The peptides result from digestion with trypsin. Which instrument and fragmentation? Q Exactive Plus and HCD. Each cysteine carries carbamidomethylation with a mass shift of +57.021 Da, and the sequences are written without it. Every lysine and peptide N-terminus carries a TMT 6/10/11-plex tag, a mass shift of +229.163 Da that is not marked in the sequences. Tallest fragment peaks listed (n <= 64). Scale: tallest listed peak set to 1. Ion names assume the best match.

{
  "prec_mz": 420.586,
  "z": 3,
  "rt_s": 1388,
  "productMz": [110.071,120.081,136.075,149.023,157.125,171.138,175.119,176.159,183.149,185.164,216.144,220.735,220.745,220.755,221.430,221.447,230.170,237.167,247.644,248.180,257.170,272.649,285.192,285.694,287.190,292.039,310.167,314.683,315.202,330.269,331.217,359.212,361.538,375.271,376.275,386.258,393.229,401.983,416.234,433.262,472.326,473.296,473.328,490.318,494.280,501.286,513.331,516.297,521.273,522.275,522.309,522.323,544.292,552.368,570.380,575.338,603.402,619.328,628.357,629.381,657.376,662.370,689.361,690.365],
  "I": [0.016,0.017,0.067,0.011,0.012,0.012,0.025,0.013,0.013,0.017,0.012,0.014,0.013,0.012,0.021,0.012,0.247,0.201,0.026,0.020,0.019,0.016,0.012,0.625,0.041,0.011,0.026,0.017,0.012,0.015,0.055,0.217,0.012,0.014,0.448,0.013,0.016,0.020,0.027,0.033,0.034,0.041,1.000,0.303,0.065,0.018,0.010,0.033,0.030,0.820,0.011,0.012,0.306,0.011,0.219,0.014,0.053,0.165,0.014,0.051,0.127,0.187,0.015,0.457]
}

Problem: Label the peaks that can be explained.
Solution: 376.28 y1 | 473.33 y2 | 237.17 y2++ | 570.38 y3 | 285.69 y3++ | 359.21 b1 | 522.28 b2 | 619.33 b3 | 690.37 b4 | 552.37 y3-H2O | 331.22 a1 | 494.28 a2 | 662.37 a4 | 136.08 Y immonium | 230.17 intact tag

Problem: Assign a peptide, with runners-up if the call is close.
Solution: EYPAPPK [99%]

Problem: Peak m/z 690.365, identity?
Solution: You are looking at b4 at m/z 690.365, which corresponds to the first 4 residues (EYPA), charge 1+.

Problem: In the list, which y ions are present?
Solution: y1, y2 and y3.